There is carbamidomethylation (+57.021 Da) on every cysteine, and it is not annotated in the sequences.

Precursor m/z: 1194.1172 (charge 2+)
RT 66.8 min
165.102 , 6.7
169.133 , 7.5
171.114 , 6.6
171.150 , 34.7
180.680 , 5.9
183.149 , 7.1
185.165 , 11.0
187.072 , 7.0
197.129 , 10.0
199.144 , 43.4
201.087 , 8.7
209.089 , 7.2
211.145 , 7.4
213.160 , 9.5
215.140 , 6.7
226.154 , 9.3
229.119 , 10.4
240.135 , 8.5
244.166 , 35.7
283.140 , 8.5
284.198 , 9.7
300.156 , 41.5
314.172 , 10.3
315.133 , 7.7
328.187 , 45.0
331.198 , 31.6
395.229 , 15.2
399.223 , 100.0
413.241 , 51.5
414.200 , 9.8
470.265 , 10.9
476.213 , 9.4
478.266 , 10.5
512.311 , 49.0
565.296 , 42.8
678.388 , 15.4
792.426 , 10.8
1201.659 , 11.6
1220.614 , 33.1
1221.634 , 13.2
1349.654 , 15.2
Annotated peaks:
244.166  y2
331.198  y3
478.266  y4
565.296  y5
678.388  y6
792.426  y7
1220.614  y11
1349.654  y12
199.144  b2
328.187  b3
399.223  b4
512.311  b5
226.154  y2-H2O
314.172  y3-NH3
171.150  a2
171.114  VA internal
185.165  IV-CO internal
187.072  AD internal
201.087  EA internal
213.160  IV internal
229.119  VE internal
284.198  AIV internal
300.156  VEA internal
413.241  VEAI internal
414.200  VADQ internal
470.265  ELNI internal
Top candidate: VVEAIVADQIEGEELNISFSPK, firm, 99%
Modifications: none | Precursor error: -2.9 ppm | Share of listed intensity explained: 83% | Bonds covered: 12 of 21 | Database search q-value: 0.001 | Source protein: Beta sliding clamp (dnaN, P05649) | Measured neutral mass: 2386.220 Da | Order not fixed by the main ion series: V6-I10, G12-L15, P21-K22

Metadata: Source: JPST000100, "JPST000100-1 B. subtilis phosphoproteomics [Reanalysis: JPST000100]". The sample was prepared from Bacillus subtilis. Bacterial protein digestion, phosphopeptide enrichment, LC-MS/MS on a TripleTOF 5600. Sample details: extract: phosphopeptide enrichment. Proteins were digested with trypsin. Spectra from TripleTOF 5600.